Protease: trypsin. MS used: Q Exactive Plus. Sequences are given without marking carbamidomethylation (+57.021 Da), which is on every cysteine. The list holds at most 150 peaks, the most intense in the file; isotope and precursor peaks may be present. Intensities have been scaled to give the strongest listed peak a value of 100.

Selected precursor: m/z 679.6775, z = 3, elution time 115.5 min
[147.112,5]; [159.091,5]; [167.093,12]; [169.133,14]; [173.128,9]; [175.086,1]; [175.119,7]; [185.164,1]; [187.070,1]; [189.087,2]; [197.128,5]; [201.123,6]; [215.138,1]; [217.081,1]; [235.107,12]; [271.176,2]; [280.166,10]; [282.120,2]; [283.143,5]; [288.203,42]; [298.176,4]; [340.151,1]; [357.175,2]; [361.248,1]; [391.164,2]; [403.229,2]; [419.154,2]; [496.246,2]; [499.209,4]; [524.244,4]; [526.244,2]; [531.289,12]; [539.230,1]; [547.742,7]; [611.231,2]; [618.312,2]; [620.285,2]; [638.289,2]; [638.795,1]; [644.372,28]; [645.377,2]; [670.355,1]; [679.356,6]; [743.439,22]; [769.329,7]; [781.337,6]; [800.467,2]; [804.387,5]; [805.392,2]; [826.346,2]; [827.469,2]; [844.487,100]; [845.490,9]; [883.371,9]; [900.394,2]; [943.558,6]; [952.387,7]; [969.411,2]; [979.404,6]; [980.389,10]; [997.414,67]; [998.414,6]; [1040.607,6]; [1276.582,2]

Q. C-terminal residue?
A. Arginine [R].

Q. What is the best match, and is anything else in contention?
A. TDGLHNMGGNPVTVIQDIR (prob. 99%)

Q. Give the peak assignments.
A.
169.133,int. PV-CO
173.128,int. VT-CO
175.119,y1
189.087,a2
197.128,int. PV
201.123,int. VT
217.081,b2
271.176,y2-NH3
280.166,int. PVT-H2O
288.203,y2
298.176,int. PVT
357.175,int. IQD
403.229,y3
499.209,b10++
524.244,b5
531.289,y4
547.742,b11++
638.289,b6
644.372,y5
645.377,y5 iso1
743.439,y6
769.329,b7
826.346,b8
844.487,y7
845.490,y7 iso1
883.371,b9
943.558,y8
979.404,b10-H2O
980.389,b10-NH3
997.414,b10
998.414,b10 iso1
1040.607,y9
1276.582,b13-H2O

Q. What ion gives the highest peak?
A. The peak at m/z 844.487 is assigned to y7, which represents the last 7 residues (TVIQDIR), charge 1+.

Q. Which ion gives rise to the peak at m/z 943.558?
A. Ion y8 is the peak at m/z 943.558: the last 8 residues (VTVIQDIR), charge 1+.

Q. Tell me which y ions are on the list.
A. y1, y2, y3, y4, y5, y6, y7, y8 and y9.

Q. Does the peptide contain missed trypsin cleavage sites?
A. Missed sites: 0.